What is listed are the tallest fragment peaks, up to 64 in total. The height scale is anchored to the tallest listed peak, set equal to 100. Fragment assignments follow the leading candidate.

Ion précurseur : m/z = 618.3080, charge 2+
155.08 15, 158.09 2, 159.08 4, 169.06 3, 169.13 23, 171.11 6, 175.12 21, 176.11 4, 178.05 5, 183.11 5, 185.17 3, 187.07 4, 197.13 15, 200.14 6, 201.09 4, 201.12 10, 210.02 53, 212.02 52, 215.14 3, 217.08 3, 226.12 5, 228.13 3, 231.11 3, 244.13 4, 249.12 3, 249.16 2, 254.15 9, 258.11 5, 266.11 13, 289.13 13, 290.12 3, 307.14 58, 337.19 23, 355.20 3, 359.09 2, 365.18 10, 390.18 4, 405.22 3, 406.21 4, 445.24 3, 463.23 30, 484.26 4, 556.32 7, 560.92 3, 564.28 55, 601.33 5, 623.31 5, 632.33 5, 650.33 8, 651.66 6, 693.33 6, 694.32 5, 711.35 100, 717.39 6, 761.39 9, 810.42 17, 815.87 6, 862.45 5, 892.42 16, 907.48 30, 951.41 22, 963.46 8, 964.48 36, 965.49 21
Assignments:
307.14,y2
406.21,y3
463.23,y4
564.28,y5
711.35,y6
810.42,y7
907.48,y8
289.13,y2-H2O
290.12,y2-NH3
693.33,y6-H2O
694.32,y6-NH3
445.24,y8-H2O^2
244.13,a3
155.08,int. GP
159.08,int. TG
169.06,int. EG-H2O
169.13,int. PV-CO
187.07,int. EG
197.13,int. PV
201.09,int. AE
231.11,int. FT-H2O
249.12,int. FT
254.15,int. GPV
258.11,int. AEG
601.33,int. PVFTGV
Candidate peptides:
* AAEGPVFTGVC[+57.0215]K, 99%
Mods: carbamidomethylation on C11
Formula: C54H86N14O17S
Calculated monoisotopic mass: 1234.6016 Da
Error: -0.1 ppm
Explained intensity: 51%
Backbone bonds with an ion: 7 of 11
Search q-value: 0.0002
Order not shown by the fragments: A1-G4, C11-K12

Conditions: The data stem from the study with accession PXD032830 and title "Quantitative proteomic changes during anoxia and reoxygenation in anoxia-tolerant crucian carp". Sample details: organism: Carassius carassius. For digestion, trypsin was used. The instrument used was Q Exactive.